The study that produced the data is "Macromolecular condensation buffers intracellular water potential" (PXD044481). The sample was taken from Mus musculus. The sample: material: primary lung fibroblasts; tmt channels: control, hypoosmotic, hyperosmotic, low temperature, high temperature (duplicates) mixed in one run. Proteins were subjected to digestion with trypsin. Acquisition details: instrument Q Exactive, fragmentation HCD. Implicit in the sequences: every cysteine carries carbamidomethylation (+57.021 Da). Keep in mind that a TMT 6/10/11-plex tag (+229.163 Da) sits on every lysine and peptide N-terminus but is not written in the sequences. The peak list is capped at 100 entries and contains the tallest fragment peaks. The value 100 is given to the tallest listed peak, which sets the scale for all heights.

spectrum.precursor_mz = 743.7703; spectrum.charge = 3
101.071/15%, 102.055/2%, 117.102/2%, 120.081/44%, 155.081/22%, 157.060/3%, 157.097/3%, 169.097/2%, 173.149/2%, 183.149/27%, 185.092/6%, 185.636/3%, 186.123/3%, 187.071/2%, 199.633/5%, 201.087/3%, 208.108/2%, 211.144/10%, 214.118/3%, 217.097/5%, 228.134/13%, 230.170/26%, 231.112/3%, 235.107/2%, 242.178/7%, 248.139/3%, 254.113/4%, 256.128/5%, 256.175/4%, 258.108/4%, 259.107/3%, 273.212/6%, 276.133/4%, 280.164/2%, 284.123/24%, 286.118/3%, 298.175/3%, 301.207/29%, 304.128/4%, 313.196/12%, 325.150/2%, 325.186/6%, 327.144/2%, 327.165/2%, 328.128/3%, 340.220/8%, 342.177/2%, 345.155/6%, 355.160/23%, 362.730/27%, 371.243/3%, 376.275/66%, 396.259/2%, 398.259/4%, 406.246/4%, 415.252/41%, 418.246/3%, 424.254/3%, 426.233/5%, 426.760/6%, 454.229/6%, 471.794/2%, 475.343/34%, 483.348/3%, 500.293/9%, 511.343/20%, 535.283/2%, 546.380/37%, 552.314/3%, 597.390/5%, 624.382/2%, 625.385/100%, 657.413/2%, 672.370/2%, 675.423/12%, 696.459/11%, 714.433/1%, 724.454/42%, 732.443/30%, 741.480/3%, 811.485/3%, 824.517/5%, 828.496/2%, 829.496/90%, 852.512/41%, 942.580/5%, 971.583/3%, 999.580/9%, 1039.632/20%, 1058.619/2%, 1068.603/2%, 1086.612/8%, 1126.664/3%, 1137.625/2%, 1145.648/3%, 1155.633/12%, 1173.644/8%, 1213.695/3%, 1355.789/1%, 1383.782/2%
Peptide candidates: none found
Observed mass: 2228.289 Da